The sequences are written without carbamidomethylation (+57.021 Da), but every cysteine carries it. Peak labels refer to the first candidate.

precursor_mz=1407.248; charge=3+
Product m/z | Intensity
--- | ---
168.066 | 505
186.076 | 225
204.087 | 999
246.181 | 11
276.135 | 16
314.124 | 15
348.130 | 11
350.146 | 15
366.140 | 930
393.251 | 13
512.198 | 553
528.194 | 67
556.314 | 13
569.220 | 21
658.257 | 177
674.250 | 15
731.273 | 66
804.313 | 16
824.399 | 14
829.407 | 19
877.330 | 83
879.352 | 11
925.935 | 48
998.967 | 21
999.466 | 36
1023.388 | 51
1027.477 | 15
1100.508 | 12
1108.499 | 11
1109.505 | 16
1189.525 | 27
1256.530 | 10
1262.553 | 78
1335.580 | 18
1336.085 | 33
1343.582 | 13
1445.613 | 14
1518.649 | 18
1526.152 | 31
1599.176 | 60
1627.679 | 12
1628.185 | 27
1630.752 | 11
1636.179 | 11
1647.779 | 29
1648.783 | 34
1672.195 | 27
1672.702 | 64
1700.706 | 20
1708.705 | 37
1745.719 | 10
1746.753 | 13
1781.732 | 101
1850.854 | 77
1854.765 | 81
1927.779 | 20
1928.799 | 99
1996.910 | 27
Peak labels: 246.181 = y(2) +VK; 393.251 = y(3) +F; 556.314 = y(4) +Y; 829.407 = y(7) +GSE; 168.066 = HexNAc-2H2O oxonium; 186.076 = HexNAc-H2O oxonium; 204.087 = HexNAc oxonium; 366.140 = HexHexNAc oxonium; 512.198 = HexHexNAcFuc oxonium; 528.194 = Hex2HexNAc oxonium; 824.399 = Y0^2; 925.935 = Y1^2; 998.967 = Y1+Fuc^2; 1027.477 = Y2^2; 1100.508 = Y2+Fuc^2; 1108.499 = Y3^2; 1189.525 = Y4^2; 1647.779 = Y0; 1850.854 = Y1; 1996.910 = Y1+Fuc; 276.135 = int(FQ); 999.466 = Y1+Fuc^2 M+1; 1648.783 = Y0 M+1
Rank 1: LAFQNMNGSEYFVK, glycosylated (about 2571 Da of glycan, composition uncertain), taking the precursor as the M+1 isotope peak [90%]

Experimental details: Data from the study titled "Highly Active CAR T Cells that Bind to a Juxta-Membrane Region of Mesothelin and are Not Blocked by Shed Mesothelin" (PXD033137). The biological source of the sample is Homo sapiens. Shed MSLN isolated from ascites on an SS1P immunotoxin anti-MSLN affinity column (NHS-Sepharose), eluted at pH 3.0, fractionated, trypsin digested; LC-MS/MS on Orbitrap Fusion. Protein cleavage by trypsin. Which instrument? Orbitrap Fusion.